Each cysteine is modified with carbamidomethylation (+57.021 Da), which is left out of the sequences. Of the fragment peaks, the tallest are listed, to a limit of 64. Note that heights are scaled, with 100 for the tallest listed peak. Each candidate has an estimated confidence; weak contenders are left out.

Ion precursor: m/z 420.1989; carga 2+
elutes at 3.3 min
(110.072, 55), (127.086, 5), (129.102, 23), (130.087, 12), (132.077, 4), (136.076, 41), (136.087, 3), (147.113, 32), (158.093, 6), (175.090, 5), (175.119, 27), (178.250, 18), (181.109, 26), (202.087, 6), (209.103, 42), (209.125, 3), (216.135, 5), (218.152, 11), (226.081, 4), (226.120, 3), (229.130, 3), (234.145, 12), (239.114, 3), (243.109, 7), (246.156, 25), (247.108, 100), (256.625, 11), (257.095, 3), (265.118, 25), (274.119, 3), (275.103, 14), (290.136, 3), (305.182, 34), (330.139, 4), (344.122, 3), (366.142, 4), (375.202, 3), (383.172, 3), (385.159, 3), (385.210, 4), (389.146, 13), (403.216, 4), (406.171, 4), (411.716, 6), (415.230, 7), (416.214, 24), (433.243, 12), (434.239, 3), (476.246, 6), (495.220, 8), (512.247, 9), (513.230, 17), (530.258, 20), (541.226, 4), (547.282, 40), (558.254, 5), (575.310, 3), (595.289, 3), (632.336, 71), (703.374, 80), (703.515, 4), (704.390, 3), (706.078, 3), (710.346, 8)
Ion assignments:
m/z 147.113: y1 +K
m/z 218.152: y2 +A
m/z 305.182: y3 +S
m/z 433.243: y4 +Q
m/z 547.282: y5 +N
m/z 710.346: y6 +Y
m/z 129.102: y1-H2O
m/z 130.087: y1-NH3
m/z 415.230: y4-H2O
m/z 416.214: y4-NH3
m/z 530.258: y5-NH3
m/z 275.103: b2-H2O
m/z 389.146: b3-H2O
m/z 265.118: a2
m/z 330.139: int. NQS
m/z 406.171: int. YNQ
m/z 136.076: Y immonium
Leading candidate: EYNQSAK
Confidence in the match: very high
Next best: none
Monoisotopic mass: 838.3821 Da
Mass error: +1.4 ppm
Measured neutral mass: 838.383 Da
Another precursor seems to contribute: HAGVTEAR, 2+, precursor 420.72. Ions: y1 175.119, b2 209.103, y2 246.156, y3 375.202, y4 476.246, y6 632.336, y7 703.374

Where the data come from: Sample: Moorella thermoacetica ATCC 39073. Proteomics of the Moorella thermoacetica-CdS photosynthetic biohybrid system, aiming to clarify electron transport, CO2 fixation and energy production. Recorded for this sample: strain: ATCC 39073. Digestion: trypsin. Mass spectrometer: Orbitrap Fusion Lumos. Fragmentation method: HCD.